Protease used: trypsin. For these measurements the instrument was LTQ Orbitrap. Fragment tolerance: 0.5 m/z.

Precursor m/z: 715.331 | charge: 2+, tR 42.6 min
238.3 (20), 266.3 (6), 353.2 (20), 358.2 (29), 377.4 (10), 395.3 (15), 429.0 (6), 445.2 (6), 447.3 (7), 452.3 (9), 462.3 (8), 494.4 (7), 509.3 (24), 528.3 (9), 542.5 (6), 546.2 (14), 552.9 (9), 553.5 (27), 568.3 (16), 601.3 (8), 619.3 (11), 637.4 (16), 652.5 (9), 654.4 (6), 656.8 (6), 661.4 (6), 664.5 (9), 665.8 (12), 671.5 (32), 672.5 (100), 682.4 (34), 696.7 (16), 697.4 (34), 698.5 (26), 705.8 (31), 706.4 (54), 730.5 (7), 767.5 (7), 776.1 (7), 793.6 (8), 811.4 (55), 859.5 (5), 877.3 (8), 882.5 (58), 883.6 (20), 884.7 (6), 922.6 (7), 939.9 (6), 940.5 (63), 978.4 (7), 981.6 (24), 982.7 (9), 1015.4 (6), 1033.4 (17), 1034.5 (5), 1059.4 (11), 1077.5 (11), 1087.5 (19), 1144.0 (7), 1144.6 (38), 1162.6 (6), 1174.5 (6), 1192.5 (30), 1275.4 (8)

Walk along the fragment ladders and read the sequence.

With m/z 715.331 and charge 2+, the precursor has a neutral mass of 1428.647 Da.

For the y series, read from the C-terminus and start from water plus a proton (19.018):
y 238.3: +219.3 = residues not identified by this step
y 353.2: +114.9 = D
y 452.3: +99.1 = V
y 553.5: +101.2 = T
y 682.4: +128.9 = E
y 811.4: +129.0 = E
y 940.5: +129.1 = E
y 1087.5: +147.0 = F
y 1144.6: +57.1 = G
From the last y ion to the intact peptide (MH+): 285.1 = a mass that would fit E + R, or V + W

b fragments, read from the N-terminus, starting with one proton (1.007):
b 619.3: +618.3 = residues not identified by this step
b 877.3: +258.0 = a gap consistent with E + E
b 978.4: +101.1 = T
b 1077.5: +99.1 = V
b 1192.5: +115.0 = D
Last b -> MH+ - H2O (whole peptide): 219.1 = residues not identified by this step

Result: (285.1 Da)GFEEETVD(219.3 Da), incomplete where a mass is shown.

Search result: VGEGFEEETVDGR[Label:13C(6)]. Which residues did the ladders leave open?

285.1 Da is VGE, whose residues add up to 285.132.
219.3 Da is GR[Label:13C(6)], whose residues add up to 219.143.
Total: 1428.646 Da calculated, 1428.647 Da from the precursor.

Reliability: 99%
Ions assigned: {"238.3": "y2", "353.2": "y3", "452.3": "y4", "462.3": "a5", "553.5": "y5", "601.3": "b6-H2O", "619.3": "b6", "637.4": "y11++", "656.8": "y12-H2O++", "665.8": "y12++", "682.4": "y6", "706.4": "p-H2O++", "730.5": "b7-H2O", "811.4": "y7", "859.5": "b8-H2O", "877.3": "b8", "922.6": "y8-H2O", "940.5": "y8", "978.4": "b9", "1059.4": "b10-H2O", "1077.5": "b10", "1087.5": "y9", "1144.6": "y10", "1174.5": "b11-H2O", "1192.5": "b11"}